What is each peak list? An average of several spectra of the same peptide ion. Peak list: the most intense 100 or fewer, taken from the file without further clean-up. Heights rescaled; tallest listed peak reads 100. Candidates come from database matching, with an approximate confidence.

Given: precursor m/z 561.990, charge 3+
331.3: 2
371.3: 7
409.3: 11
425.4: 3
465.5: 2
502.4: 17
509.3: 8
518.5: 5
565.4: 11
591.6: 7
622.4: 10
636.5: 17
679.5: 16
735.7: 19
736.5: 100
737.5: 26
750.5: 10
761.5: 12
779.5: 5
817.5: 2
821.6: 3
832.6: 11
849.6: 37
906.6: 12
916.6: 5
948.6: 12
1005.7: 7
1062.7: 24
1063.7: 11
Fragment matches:
- y(4), 502.4
- y(6) +PH, 736.5
- y(8) +AV, 906.6
- y(9) +V, 1005.7
- y(10) +G, 1062.7
- b(5), 509.3
- b(6) +L, 622.4
- b(7) +G, 679.5
- b(9) +VA, 849.6
- b(9)^2, 425.4
- b(10) +V, 948.6
- y(3)-H2O, 371.3
- b(9)-NH3, 832.6
- a(8), 750.5
- a(9), 821.6
- y(6) iso1, 737.5
- y(10) iso1, 1063.7
Best candidate: NVSAHLGVAVPHIELK [99%]
Modifications: none; Molecular formula: C76H126N22O21; Calculated monoisotopic mass: 1682.9468 Da; Share of listed intensity explained: 76%; Cleavages seen: 7 of 15; Order not shown by the fragments: N1-H5, P11-H12, I13-K16

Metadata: This one is from Zea mays. Frag. method: HCD. Fragments were measured at unit resolution, so match them within 0.5 m/z.